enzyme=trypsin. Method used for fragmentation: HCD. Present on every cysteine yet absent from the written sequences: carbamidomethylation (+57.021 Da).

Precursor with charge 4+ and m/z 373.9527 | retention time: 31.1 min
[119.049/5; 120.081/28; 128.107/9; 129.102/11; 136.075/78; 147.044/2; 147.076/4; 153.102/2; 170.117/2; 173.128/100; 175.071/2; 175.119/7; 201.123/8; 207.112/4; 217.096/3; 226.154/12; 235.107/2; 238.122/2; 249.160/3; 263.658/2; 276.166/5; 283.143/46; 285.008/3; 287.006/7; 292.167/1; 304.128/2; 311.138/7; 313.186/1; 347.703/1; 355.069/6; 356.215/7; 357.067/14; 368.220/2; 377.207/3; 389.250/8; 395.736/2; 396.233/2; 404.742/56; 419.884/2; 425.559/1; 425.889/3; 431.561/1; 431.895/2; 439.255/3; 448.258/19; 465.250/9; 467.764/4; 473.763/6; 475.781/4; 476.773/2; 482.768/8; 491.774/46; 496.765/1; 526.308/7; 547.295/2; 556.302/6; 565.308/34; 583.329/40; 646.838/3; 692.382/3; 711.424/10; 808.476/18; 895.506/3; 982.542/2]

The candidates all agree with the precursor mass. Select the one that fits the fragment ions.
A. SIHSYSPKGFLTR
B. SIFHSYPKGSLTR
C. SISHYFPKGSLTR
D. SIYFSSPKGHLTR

SIYFSSPKGHLTR, option D. Totals of matched b and y ions: 6 for A, 6 for B, 6 for C and 20 for D.

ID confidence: 0.99
Fragment assignments:
120.081: imm F
136.075: imm Y
147.076: internal-SS-CO
173.128: a2+
175.071: internal-SS
175.119: y1+
201.123: b2+
207.112: internal-FS-CO
217.096: internal-FS-H2O
226.154: internal-PK
235.107: internal-FS
263.658: y4++
276.166: y2+
283.143: internal-YF-CO
292.167: y5++
311.138: internal-YF
313.186: internal-SPK
347.703: y6-NH3++
356.215: y6++
377.207: y10+++
389.250: y3+
395.736: y7-H2O++
396.233: y7-NH3++
404.742: y7++
431.561: y11+++
431.895: y11+++ 13C
439.255: y8-H2O++
448.258: y8++
482.768: y9-H2O++
491.774: y9++
526.308: y4+
556.302: y10-H2O++
565.308: y10++
583.329: y5+
646.838: y11++
711.424: y6+
808.476: y7+
895.506: y8+
982.542: y9+